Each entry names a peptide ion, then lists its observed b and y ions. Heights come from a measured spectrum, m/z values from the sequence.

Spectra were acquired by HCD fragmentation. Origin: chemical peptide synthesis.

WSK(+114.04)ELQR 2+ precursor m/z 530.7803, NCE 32
[175.119] 23 (y1)
[273.156] 2 (y4(2+))
[274.119] 10 (b2)
[303.178] 17 (y2)
[394.225] 7 (y5(2+))
[416.262] 26 (y3)
[437.741] 11 (y6(2+))
[516.257] 3 (b3)
[545.304] 54 (y4)
[787.442] 51 (y5)
[874.474] 100 (y6)

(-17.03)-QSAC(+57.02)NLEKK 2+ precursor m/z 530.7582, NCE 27
[147.113] 52 (y1)
[199.071] 5 (b2)
[270.108] 8 (b3)
[275.208] 100 (y2)
[396.208] 40 (y6(2+))
[404.250] 27 (y3)
[430.139] 14 (b4)
[431.726] 41 (y7(2+))
[475.242] 12 (y8(2+))
[517.334] 30 (y4)
[544.182] 35 (b5)
[631.377] 48 (y5)
[657.266] 81 (b6)
[786.309] 17 (b7)
[791.408] 22 (y6)
[862.445] 5 (y7)

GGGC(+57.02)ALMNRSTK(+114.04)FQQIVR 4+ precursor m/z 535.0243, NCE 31
[115.050] 46 (b2)
[172.072] 14 (b3)
[175.119] 27 (y1)
[274.187] 23 (y2)
[332.102] 5 (b4)
[387.271] 33 (y3)
[395.732] 4 (y6(2+))
[403.139] 3 (b5)
[459.597] 3 (y10(3+))
[515.330] 58 (y4)
[541.291] 15 (y12(3+))
[578.986] 5 (y13(3+))
[643.389] 36 (y5)
[656.008] 4 (y15(3+))
[688.891] 8 (y10(2+))
[745.913] 49 (y11(2+))
[790.457] 36 (y6)
[811.433] 100 (y12(2+))
[867.975] 42 (y13(2+))
[903.494] 36 (y14(2+))
[932.451] 5 (b16(2+))
[1032.595] 3 (y7)

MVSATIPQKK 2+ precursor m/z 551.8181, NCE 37
[147.113] 9 (y1)
[231.116] 19 (b2)
[275.208] 16 (y2)
[318.148] 6 (b3)
[393.248] 1 (y7(2+))
[403.266] 3 (y3)
[436.764] 3 (y8(2+))
[500.319] 100 (y4)
[613.403] 7 (y5)
[714.451] 8 (y6)
[785.488] 6 (y7)
[872.520] 33 (y8)
[971.588] 4 (y9)

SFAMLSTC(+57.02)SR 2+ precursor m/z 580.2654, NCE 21
[175.119] 4 (y1)
[235.108] 43 (b2)
[306.145] 57 (b3)
[362.176] 14 (y6(2+))
[422.182] 13 (y3)
[437.185] 32 (b4)
[463.215] 22 (y8(2+))
[523.229] 41 (y4)
[550.269] 33 (b5)
[610.261] 100 (y5)
[637.301] 13 (b6)
[723.345] 69 (y6)
[854.386] 41 (y7)
[925.423] 62 (y8)

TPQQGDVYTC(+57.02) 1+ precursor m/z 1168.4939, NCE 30
[179.048] 13 (y1)
[199.108] 12 (b2)
[280.096] 31 (y2)
[327.166] 15 (b3)
[443.159] 12 (y3)
[455.225] 52 (b4)
[512.246] 21 (b5)
[627.273] 100 (b6)
[726.342] 57 (b7)
[842.335] 10 (y7)
[889.405] 21 (b8)
[970.393] 6 (y8)
[1067.446] 16 (y9)

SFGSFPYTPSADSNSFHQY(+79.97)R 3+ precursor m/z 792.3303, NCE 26
[235.108] 9 (b2)
[292.129] 6 (b3)
[379.161] 6 (b4)
[526.230] 4 (b5)
[683.266] 3 (y4)
[744.799] 35 (y12(2+))
[795.323] 16 (y13(2+))
[876.854] 10 (y14(2+))
[917.367] 5 (y6)
[925.381] 100 (y15(2+))
[998.915] 16 (y16(2+))
[1042.431] 3 (y17(2+))
[1070.942] 12 (y18(2+))
[1118.442] 5 (y8)
[1488.590] 5 (y12)

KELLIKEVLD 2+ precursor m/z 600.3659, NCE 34
[134.045] 16 (y1)
[247.129] 88 (y2)
[258.145] 47 (b2)
[346.197] 5 (y3)
[371.229] 72 (b3)
[427.771] 26 (b7(2+))
[475.240] 5 (y4)
[477.305] 30 (b8(2+))
[484.313] 72 (b4)
[533.847] 14 (b9(2+))
[597.397] 100 (b5)
[603.335] 56 (y5)
[716.419] 28 (y6)
[725.492] 16 (b6)
[829.503] 19 (y7)
[854.535] 28 (b7)
[942.587] 23 (y8)
[953.603] 40 (b8)
[1071.630] 9 (y9)

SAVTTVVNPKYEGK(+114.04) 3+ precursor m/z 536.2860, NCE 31
[131.081] 84 (y1(2+))
[159.076] 78 (b2)
[258.145] 26 (b3)
[261.156] 21 (y1)
[318.177] 20 (y2)
[359.193] 11 (b4)
[418.219] 12 (y6(2+))
[447.220] 6 (y3)
[460.240] 2 (b5)
[475.241] 10 (y7(2+))
[524.775] 10 (y8(2+))
[559.309] 3 (b6)
[574.309] 9 (y9(2+))
[610.283] 11 (y4)
[624.833] 20 (y10(2+))
[675.357] 19 (y11(2+))
[724.891] 4 (y12(2+))
[738.378] 11 (y5)
[835.431] 100 (y6)
[949.474] 56 (y7)
[1048.542] 48 (y8)
[1147.611] 11 (y9)
[1248.658] 5 (y10)

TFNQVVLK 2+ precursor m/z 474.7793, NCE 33
[147.113] 76 (y1)
[249.123] 22 (b2)
[260.197] 39 (y2)
[359.265] 32 (y3)
[458.334] 19 (y4)
[491.225] 4 (b4)
[586.392] 14 (y5)
[700.435] 100 (y6)
[847.504] 13 (y7)

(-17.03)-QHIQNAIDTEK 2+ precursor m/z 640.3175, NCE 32
[147.113] 26 (y1)
[249.098] 100 (b2)
[362.182] 24 (b3)
[377.203] 15 (y3)
[490.241] 12 (b4)
[492.230] 19 (y4)
[604.284] 15 (b5)
[605.314] 7 (y5)
[675.321] 16 (b6)
[676.351] 15 (y6)
[790.394] 24 (y7)
[918.453] 18 (y8)
[1031.537] 8 (y9)

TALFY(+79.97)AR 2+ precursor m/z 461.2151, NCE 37
[173.092] 35 (b2)
[175.119] 21 (y1)
[246.156] 7 (y2)
[286.176] 2 (b3)
[318.631] 3 (y4(2+))
[489.186] 36 (y3)
[636.254] 100 (y4)
[749.338] 65 (y5)
[820.375] 10 (y6)

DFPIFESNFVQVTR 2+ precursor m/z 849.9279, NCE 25
[175.119] 2 (y1)
[263.103] 4 (b2)
[276.167] 5 (y2)
[360.155] 13 (b3)
[375.235] 4 (y3)
[473.239] 7 (b4)
[503.294] 8 (y4)
[602.362] 5 (y5)
[613.812] 2 (y10(2+))
[620.308] 4 (b5)
[718.880] 100 (y12(2+))
[749.350] 2 (b6)
[749.430] 2 (y6)
[792.414] 2 (y13(2+))
[836.383] 2 (b7)
[863.473] 5 (y7)
[950.505] 17 (y8)
[1079.548] 18 (y9)
[1097.494] 2 (b9)
[1196.562] 2 (b10)
[1226.616] 28 (y10)
[1339.700] 3 (y11)
[1436.753] 4 (y12)